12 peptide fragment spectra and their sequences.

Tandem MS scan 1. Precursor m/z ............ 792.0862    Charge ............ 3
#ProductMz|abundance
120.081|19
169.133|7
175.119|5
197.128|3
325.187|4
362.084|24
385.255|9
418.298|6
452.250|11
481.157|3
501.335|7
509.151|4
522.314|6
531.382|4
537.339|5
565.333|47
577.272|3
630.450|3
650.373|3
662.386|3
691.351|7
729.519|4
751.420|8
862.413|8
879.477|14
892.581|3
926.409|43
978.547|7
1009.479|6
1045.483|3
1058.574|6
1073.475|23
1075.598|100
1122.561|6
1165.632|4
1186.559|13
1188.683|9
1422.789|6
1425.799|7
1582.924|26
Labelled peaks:
* 175.119 = y1+ +R
* 385.255 = y3+ +PI
* 522.314 = y4+ +H
* 650.373 = y5+ +Q
* 751.420 = y6+ +T
* 879.477 = y7+ +Q
* 978.547 = y8+ +V
* 1075.598 = y9+ +P
* 1188.683 = y10+ +I
* 452.250 = b1+ +[+304.2071]-M[+15.9949]
* 565.333 = b2+ +I
* 662.386 = b3+ +P
* 926.409 = b5+ +C[+45.9877]D
* 1073.475 = b6+ +F
* 1186.559 = b7+ +L
* 1058.574 = y9-NH3+
* 501.335 = b2-CH4SO+
* 862.413 = b5-CH4SO+
* 1009.479 = b6-CH4SO+
* 1122.561 = b7-CH4SO+
* 537.339 = a2+
* 1045.483 = a6+
* 169.133 = int(PV-CO)
* 197.128 = int(PV)
* 325.187 = int(PVQ)
* 362.084 = int(PC[+45.9877]D)
* 509.151 = int(PC[+45.9877]DF)
* 691.351 = int(PVQTQH)
* 120.081 = imm. F
Candidate sequences:
1) [+304.2071]-M[+15.9949]IPC[+45.9877]DFLIPVQTQHPIR (0.90)
Precursor neutral mass: 2373.237 Da

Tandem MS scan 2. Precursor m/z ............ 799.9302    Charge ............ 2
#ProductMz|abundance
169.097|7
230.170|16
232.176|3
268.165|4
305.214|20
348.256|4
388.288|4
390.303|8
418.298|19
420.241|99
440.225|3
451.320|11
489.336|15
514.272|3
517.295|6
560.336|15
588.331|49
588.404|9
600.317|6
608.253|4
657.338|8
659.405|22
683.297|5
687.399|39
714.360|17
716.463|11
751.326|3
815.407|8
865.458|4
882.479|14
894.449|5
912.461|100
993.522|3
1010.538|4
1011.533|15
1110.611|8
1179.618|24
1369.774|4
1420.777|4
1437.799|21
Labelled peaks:
* 451.320 = y1+ +K[+304.2071]
* 600.317 = y2+ +C[+45.9877]
* 657.338 = y3+ +G
* 714.360 = y4+ +G
* 815.407 = y5+ +T
* 912.461 = y6+ +P
* 1011.533 = y7+ +V
* 1179.618 = y9+ +PA
* 420.241 = b1+ +[+304.2071]-D
* 517.295 = b2+ +P
* 588.331 = b3+ +A
* 687.399 = b4+ +V
* 894.449 = y6-H2O+
* 993.522 = y7-H2O+
* 560.336 = a3+
* 659.405 = a4+
* 169.097 = int(PA)
* 268.165 = int(PAV)
* 305.214 = whole tag
Candidate sequences:
1) [+304.2071]-DPAVPTGGC[+45.9877]K[+304.2071] (0.90)
From protein: Aldehyde dehydrogenase family 16 member A1 (Aldh16a1, Q571I9)
Location: 459-468
Organism: Mus musculus
Precursor neutral mass: 1597.846 Da

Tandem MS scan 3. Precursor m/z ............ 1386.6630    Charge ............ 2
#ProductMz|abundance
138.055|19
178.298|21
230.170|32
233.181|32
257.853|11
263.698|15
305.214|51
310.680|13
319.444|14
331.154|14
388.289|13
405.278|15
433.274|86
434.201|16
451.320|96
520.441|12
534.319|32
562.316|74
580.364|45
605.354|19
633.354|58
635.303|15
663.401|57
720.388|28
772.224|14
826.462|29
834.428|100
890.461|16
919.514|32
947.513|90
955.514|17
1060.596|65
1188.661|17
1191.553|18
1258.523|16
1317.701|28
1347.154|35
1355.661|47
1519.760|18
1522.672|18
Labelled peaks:
* 451.320 = y1+ +K[+304.2071]
* 580.364 = y2+ +E
* 890.461 = y4+ +YM[+15.9949]
* 433.274 = b1+ +[+304.2071]-Q
* 562.316 = b2+ +E
* 633.354 = b3+ +A
* 720.388 = b4+ +S
* 834.428 = b5+ +N
* 947.513 = b6+ +L
* 1060.596 = b7+ +L
* 1188.661 = b8+ +Q
* 1317.701 = b9+ +E
* 663.401 = y3-CH4SO+
* 826.462 = y4-CH4SO+
* 405.278 = a1+
* 534.319 = a2+
* 605.354 = a3+
* 919.514 = a6+
* 305.214 = whole tag
Candidate sequences:
1) [+304.2071]-QEASNLLQESNC[+45.9877]SQYM[+15.9949]EK[+304.2071] (0.90)
From protein: Cullin-2 (Cul2, Q9D4H8)
Location: 221-238
Organism: Mus musculus
Precursor neutral mass: 2771.311 Da

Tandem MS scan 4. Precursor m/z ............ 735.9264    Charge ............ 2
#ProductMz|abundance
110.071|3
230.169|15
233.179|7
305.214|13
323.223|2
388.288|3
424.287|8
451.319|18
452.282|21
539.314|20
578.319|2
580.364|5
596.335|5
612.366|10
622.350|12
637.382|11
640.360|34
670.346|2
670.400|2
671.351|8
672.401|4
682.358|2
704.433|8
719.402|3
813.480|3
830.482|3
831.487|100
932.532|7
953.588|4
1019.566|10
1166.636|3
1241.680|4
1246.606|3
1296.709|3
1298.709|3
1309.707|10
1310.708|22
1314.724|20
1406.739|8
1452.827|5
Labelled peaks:
* 451.319 = y1+ +K[TMTpro]
* 580.364 = y2+ +E
* 637.382 = y3+ +G
* 831.487 = y5+ +PP
* 932.532 = y6+ +T
* 1019.566 = y7+ +S
* 452.282 = b1+ +[TMTpro]-F
* 539.314 = b2+ +S
* 640.360 = b3+ +T
* 813.480 = y5-H2O+
* 622.350 = b3-H2O+
* 719.402 = b4-H2O+
* 424.287 = a1+
* 612.366 = a3+
* 305.214 = whole tag
Candidate sequences:
1) [TMTpro]-FSTPPGEK[TMTpro] (0.99)
Bonds covered: 6 of 7
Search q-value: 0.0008
Precursor neutral mass: 1469.838 Da

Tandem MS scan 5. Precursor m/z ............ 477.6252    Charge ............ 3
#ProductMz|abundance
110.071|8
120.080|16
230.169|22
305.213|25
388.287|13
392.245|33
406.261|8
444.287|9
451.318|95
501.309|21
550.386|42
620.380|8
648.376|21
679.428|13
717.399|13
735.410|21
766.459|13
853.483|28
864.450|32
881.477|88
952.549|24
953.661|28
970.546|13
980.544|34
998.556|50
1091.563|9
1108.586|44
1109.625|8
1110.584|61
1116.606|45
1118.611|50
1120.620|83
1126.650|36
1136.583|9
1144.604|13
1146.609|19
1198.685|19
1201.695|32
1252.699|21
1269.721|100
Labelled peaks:
* 451.318 = y1+ +K[TMTpro]
* 550.386 = y2+ +V
* 679.428 = y3+ +E
* 766.459 = y4+ +S
* 970.546 = y6+ +GF
* 881.477 = b5+
* 980.544 = b6+ +V
* 501.309 = b2-NH3+
* 648.376 = b3-NH3+
* 735.410 = b4-NH3+
* 864.450 = b5-NH3+
* 853.483 = a5+
* 952.549 = a6+
* 120.080 = imm. F
* 305.213 = whole tag
Candidate sequences:
1) [TMTpro]-RGFSEVK[TMTpro] (0.99)
Bonds covered: 5 of 6
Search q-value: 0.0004
From protein: Threonine--tRNA ligase, mitochondrial (Tars2, Q3UQ84)
Location: 351-357
Organism: Mus musculus
Precursor neutral mass: 1429.854 Da

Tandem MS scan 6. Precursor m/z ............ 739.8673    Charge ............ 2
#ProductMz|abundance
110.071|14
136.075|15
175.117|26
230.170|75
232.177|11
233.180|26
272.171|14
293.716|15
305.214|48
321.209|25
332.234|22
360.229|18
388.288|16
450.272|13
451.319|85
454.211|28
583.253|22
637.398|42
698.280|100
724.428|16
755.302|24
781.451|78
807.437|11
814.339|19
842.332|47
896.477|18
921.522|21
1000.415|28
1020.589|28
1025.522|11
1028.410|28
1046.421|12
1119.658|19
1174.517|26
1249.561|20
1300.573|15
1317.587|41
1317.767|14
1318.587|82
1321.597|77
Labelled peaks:
* 451.319 = y1+ +K[+304.2071]
* 637.398 = y2+ +W
* 724.428 = y3+ +S
* 781.451 = y4+ +G
* 896.477 = y5+ +D
* 1025.522 = y6+ +E
* 454.211 = b1+ +[+304.2071]-C[+45.9877]
* 583.253 = b2+ +E
* 698.280 = b3+ +D
* 755.302 = b4+ +G
* 842.332 = b5+ +S
* 1028.410 = b6+ +W
* 814.339 = a5+
* 1000.415 = a6+
* 305.214 = whole tag
Candidate sequences:
1) [+304.2071]-C[+45.9877]EDGSWK[+304.2071] (0.90)
From protein: Acyl-coenzyme A thioesterase THEM4 (Them4, Q3UUI3)
Location: 59-65
Organism: Mus musculus
Precursor neutral mass: 1477.720 Da

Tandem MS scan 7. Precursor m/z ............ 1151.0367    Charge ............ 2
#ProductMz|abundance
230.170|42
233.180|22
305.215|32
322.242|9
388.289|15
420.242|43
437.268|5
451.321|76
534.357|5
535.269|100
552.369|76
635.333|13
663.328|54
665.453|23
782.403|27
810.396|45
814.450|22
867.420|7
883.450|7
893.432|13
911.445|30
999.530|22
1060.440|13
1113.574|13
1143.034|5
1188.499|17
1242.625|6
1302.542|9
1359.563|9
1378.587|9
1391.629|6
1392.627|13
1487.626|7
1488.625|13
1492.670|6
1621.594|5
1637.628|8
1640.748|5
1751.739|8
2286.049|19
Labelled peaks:
* 451.321 = y1+ +K[+304.2071]
* 552.369 = y2+ +T
* 665.453 = y3+ +I
* 814.450 = y4+ +C[+45.9877]
* 999.530 = y6+ +GQ
* 1113.574 = y7+ +N
* 420.242 = b1+ +[+304.2071]-D
* 535.269 = b2+ +D
* 663.328 = b3+ +Q
* 810.396 = b4+ +F
* 911.445 = b5+ +T
* 1060.440 = b6+ +C[+45.9877]
* 1188.499 = b7+ +Q
* 1302.542 = b8+ +N
* 1359.563 = b9+ +G
* 1487.626 = b10+ +Q
* 534.357 = y2-H2O+
* 893.432 = b5-H2O+
* 635.333 = a3+
* 782.403 = a4+
* 883.450 = a5+
* 305.215 = whole tag
Candidate sequences:
1) [+304.2071]-DDQFTC[+45.9877]QNGQC[+45.9877]ITK[+304.2071] (0.90)
From protein: Low-density lipoprotein receptor-related protein 2 (Lrp2, A2ARV4)
Location: 3036-3049
Organism: Mus musculus
Precursor neutral mass: 2300.059 Da

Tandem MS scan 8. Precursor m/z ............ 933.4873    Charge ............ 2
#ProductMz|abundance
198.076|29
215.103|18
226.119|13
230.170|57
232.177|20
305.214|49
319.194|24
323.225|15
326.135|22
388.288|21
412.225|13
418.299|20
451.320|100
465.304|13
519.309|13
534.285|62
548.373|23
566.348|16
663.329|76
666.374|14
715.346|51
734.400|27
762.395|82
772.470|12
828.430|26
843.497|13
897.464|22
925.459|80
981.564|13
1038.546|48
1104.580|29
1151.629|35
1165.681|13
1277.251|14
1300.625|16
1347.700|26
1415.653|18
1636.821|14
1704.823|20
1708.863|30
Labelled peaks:
* 451.320 = y1+ +K[+304.2071]
* 566.348 = y2+ +D
* 715.346 = y3+ +C[+45.9877]
* 828.430 = y4+ +L
* 1104.580 = y6+ +YL
* 534.285 = b3+ +[+304.2071]-GGD
* 663.329 = b4+ +E
* 762.395 = b5+ +V
* 925.459 = b6+ +Y
* 1038.546 = b7+ +L
* 1151.629 = b8+ +L
* 1300.625 = b9+ +C[+45.9877]
* 1415.653 = b10+ +D
* 734.400 = a5+
* 897.464 = a6+
* 305.214 = whole tag
Candidate sequences:
1) [+304.2071]-GGDEVYLLC[+45.9877]DK[+304.2071] (0.90)
From protein: Nuclear factor NF-kappa-B p100 subunit (Nfkb2, Q9WTK5)
Location: 242-252
Organism: Mus musculus
Precursor neutral mass: 1864.960 Da

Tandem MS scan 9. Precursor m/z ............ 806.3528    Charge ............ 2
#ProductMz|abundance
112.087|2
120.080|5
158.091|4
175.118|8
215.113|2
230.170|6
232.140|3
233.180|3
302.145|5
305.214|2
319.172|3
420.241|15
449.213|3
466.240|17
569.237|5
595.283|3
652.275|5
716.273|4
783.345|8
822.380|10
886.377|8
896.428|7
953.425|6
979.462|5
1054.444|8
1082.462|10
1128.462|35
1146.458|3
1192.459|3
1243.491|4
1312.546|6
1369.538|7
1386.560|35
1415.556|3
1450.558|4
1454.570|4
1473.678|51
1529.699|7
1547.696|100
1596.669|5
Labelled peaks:
* 175.118 = y1+ +R
* 232.140 = y2+ +G
* 319.172 = y3+ +S
* 466.240 = y4+ +F
* 595.283 = y5+ +E
* 783.345 = y7+ +GM
* 896.428 = y8+ +L
* 1192.459 = y10+ +C[+45.9877]M[+15.9949]
* 420.241 = b1+ +[+304.2071]-D
* 569.237 = b2+ +C[+45.9877]
* 716.273 = b3+ +M[+15.9949]
* 886.377 = b5+ +LG
* 1146.458 = b7+ +ME
* 158.091 = y1-NH3+
* 215.113 = y2-NH3+
* 302.145 = y3-NH3+
* 449.213 = y4-NH3+
* 979.462 = y9-CH4SO+
* 1128.462 = y10-CH4SO+
* 652.275 = b3-CH4SO+
* 822.380 = b5-CH4SO+
* 953.425 = b6-CH4SO+
* 1082.462 = b7-CH4SO+
* 112.087 = imm. R-NH3
* 120.080 = imm. F
* 305.214 = whole tag
Candidate sequences:
1) [+304.2071]-DC[+45.9877]M[+15.9949]LGMEFSGR (0.90)
From protein: Fatty acid synthase (Fasn, P19096)
Location: 1589-1599
Organism: Mus musculus
Precursor neutral mass: 1610.691 Da

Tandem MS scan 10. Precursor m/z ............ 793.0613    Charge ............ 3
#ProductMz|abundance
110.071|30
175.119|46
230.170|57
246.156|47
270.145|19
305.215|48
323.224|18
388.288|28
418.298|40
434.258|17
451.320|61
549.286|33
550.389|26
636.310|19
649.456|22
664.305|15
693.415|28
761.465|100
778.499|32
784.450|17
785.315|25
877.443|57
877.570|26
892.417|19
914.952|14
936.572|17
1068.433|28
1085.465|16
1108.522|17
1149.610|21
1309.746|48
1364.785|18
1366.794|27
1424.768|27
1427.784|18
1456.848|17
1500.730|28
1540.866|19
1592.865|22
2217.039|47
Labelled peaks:
* 175.119 = y1+ +R
* 246.156 = y2+ +A
* 877.443 = y7+
* 1309.746 = y8+ +K[+304.2071]
* 1424.768 = y9+ +D
* 1592.865 = y11+ +PA
* 914.952 = y13++ +C[+45.9877]S
* 434.258 = b1+ +[+304.2071]-E
* 549.286 = b2+ +D
* 785.315 = b4+ +C[+45.9877]S
* 1068.433 = b7+ +PAD
* 1500.730 = b8+ +K[+304.2071]
* 305.215 = whole tag
Candidate sequences:
1) [+304.2071]-EDC[+45.9877]SPADK[+304.2071]PYIEEAR (0.90)
From protein: Carboxymethylenebutenolidase homolog (Cmbl, Q8R1G2)
Location: 220-234
Organism: Mus musculus
Precursor neutral mass: 2376.162 Da

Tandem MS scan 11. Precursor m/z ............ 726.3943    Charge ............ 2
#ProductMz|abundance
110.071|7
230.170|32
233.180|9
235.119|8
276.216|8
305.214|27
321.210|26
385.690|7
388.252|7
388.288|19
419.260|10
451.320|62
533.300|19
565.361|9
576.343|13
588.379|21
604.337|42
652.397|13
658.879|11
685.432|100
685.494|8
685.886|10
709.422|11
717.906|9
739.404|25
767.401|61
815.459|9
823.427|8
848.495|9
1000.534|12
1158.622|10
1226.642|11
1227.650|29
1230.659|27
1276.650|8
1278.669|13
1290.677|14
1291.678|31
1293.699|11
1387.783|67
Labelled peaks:
* 451.320 = y1+ +K[TMTpro]
* 565.361 = y2+ +N
* 652.397 = y3+ +S
* 815.459 = y4+ +Y
* 1000.534 = y6+ +AN
* 823.427 = b5-CH4SO+
* 305.214 = whole tag
Candidate sequences:
1) [TMTpro]-M[Oxidation]ANYSNK[TMTpro] (0.90)
Bonds covered: 5 of 6
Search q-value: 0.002
From protein: Pyruvate dehydrogenase phosphatase regulatory subunit, mitochondrial (Pdpr, Q7TSQ8)
Location: 100-106
Organism: Mus musculus
Precursor neutral mass: 1450.774 Da

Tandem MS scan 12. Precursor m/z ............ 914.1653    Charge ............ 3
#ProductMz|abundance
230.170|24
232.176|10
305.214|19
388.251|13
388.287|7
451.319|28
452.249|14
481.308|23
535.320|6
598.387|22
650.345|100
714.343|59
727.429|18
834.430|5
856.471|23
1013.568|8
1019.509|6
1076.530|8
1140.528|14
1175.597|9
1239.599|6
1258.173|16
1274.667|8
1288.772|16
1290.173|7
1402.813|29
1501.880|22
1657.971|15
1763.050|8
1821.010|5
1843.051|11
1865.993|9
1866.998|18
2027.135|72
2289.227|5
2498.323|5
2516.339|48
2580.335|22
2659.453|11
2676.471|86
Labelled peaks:
* 451.319 = y1+ +K[TMTpro]
* 598.387 = y2+ +F
* 727.429 = y3+ +E
* 856.471 = y4+ +E
* 1288.772 = y5+ +K[TMTpro]
* 1402.813 = y6+ +N
* 1501.880 = y7+ +V
* 1657.971 = y9+ +GV
* 1843.051 = y11+ +GQ
* 2027.135 = y13+ +PS
* 2289.227 = y15+ +FD
* 452.249 = b1+ +[TMTpro]-M[Oxidation]
* 714.343 = b3+ +FD
* 1140.528 = b8+
* 1239.599 = b9+ +V
* 535.320 = b2-CH4SO+
* 650.345 = b3-CH4SO+
* 834.430 = b5-CH4SO+
* 1019.509 = b7-CH4SO+
* 1076.530 = b8-CH4SO+
* 1175.597 = b9-CH4SO+
* 1274.667 = b10-CH4SO+
* 1821.010 = b12-CH4SO+
* 1866.998 = b12-H2O+
* 305.214 = whole tag
Candidate sequences:
1) [TMTpro]-M[Oxidation]FDPSGQGVVNK[TMTpro]EEFK[TMTpro] (0.99)
Bonds covered: 12 of 15
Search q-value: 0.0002
From protein: Myosin regulatory light chain 2, atrial isoform (Myl7, Q9QVP4)
Location: 113-128
Organism: Mus musculus
Precursor neutral mass: 2739.474 Da

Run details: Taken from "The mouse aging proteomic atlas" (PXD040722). Sample: Mus musculus. Enzymatic digestion was performed using trypsin. Tandem mass spectra were obtained on Orbitrap Fusion Lumos.